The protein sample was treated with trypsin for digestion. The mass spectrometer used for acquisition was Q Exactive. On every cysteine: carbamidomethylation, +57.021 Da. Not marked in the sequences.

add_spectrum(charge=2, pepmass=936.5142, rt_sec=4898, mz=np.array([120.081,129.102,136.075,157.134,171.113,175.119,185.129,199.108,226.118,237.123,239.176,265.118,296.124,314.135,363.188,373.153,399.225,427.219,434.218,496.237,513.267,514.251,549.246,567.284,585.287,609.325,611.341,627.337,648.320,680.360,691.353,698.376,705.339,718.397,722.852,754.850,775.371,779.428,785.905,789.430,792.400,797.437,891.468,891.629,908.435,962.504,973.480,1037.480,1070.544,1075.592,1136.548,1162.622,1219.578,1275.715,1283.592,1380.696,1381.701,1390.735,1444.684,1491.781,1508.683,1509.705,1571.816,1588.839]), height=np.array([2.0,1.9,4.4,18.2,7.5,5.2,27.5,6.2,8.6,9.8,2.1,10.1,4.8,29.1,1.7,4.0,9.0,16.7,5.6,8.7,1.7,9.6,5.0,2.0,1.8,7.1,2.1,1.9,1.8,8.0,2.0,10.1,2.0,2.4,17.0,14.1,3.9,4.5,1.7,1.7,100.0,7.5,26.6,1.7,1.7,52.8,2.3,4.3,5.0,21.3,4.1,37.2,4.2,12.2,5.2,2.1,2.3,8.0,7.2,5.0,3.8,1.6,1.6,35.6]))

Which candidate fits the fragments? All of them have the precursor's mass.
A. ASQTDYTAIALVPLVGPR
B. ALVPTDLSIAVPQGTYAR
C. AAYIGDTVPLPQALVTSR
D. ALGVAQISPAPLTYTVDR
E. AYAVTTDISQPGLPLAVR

B; ALVPTDLSIAVPQGTYAR. Number of matched b and y ions: 1 for A, 13 for B, 1 for C, 2 for D and 1 for E.

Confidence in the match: high, 99%
Fragment matches: Y immonium (136.075) | a2 (157.134) | int. AV (171.113) | y1 (175.119) | b2 (185.129) | int. PT (199.108) | int. PQ (226.118) | int. TY-CO (237.123) | int. TY (265.118) | int. PTD-H2O (296.124) | int. PTD (314.135) | int. PTDL (427.219) | int. PTDLS (514.251) | y5 (567.284) | int. PTDLSI (627.337) | y7-NH3 (775.371) | b8-H2O (779.428) | y7 (792.400) | b8 (797.437) | y8 (891.468) | y9 (962.504) | y10 (1075.592) | y11 (1162.622) | y12 (1275.715) | y13 (1390.735) | y14 (1491.781) | y15-NH3 (1571.816) | y15 (1588.839)